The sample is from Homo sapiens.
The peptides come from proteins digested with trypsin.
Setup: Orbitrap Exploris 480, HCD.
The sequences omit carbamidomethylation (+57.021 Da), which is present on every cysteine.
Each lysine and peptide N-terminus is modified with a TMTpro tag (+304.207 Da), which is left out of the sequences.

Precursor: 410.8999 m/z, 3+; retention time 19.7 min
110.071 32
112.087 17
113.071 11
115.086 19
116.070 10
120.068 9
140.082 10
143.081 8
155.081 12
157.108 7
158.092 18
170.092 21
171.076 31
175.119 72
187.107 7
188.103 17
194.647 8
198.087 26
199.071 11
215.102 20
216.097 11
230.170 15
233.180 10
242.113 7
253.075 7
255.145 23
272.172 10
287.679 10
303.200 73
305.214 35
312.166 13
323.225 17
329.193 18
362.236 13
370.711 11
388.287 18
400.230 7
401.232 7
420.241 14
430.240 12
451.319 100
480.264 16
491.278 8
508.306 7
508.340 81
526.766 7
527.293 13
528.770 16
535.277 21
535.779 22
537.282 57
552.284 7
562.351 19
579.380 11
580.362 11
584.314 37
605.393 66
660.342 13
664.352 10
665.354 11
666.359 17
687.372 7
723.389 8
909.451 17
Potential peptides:
  GERGPTGPR 0.99
Chemical formula: C45[13C]7H88N16[15N]2O16 | Monoisotopic mass: 1229.6801 Da | Backbone bonds with an ion: 8 of 8 | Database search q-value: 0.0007 | Protein match: Collagen alpha-2(XI) chain (COL11A2, P13942) | Position in protein: 838-846 | Protein's organism: Homo sapiens
Labelled peaks:
imm(R-NH3): 112.087
y1-H2O+: 157.108
y1-NH3+: 158.092
y1+: 175.119
y2-NH3+: 255.145
y2+: 272.172
intact tag: 305.214
y3-NH3+: 312.166
y3+: 329.193
b1+: 362.236
y7++: 370.711
b5++: 401.232
y4+: 430.240
b7++: 480.264
b2+: 491.278
y5+: 527.293
y6+: 584.314
b4-NH3+: 687.372
y7-NH3+: 723.389